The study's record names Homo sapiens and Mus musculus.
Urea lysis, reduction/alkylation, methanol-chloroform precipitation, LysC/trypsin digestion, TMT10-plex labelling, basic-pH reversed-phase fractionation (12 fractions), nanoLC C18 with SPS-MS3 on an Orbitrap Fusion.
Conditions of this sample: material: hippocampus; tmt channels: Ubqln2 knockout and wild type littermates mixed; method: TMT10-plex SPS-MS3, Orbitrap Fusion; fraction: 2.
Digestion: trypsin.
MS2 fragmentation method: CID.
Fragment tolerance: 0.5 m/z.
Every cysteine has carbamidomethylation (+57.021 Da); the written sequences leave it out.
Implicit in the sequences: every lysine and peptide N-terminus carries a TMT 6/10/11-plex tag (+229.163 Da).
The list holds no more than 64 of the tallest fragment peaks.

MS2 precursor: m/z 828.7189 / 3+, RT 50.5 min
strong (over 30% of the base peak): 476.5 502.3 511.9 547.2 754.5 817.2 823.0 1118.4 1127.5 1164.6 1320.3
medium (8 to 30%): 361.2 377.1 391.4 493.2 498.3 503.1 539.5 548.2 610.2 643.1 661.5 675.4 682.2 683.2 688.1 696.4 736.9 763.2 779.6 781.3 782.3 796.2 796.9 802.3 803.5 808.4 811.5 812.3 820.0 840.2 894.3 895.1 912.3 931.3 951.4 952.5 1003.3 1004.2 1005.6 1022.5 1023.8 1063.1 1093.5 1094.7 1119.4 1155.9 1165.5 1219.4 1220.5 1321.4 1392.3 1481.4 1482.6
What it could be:
1. YCEVLGAAATTDYNNNHEGR (0.99)
Modifications: only the fixed ones | Calculated monoisotopic mass: 2483.1338 Da | Error: +0.4 ppm | Intensity explained: 44% | Bonds covered: 13 of 19 | Source protein: Large proline-rich protein BAG6 (Bag6, Q9Z1R2) | Protein's organism: Mus musculus | Precursor neutral mass: 2483.135 Da
Peak labels: 1127.5 b18^2, 511.9 y14^3 or b7^2, 547.2 b8^2, 1118.4 y9, 1164.6 b9, 502.3 y8^2, 1320.3 y11, 781.3 b4, 1119.4 y9 isotope, 1022.5 b7, 1093.5 b8, 1219.4 y10, 1220.5 y10 isotope, 951.4 b6, 696.4 y12^2, 1321.4 y11 isotope, 840.2 y7, 894.3 b5, 1003.3 y8, 1165.5 b9 isotope, 796.2 y15^2, 610.2 y10^2, 895.1 b5 isotope, 361.2 y3, 682.2 b3, 782.3 b4 isotope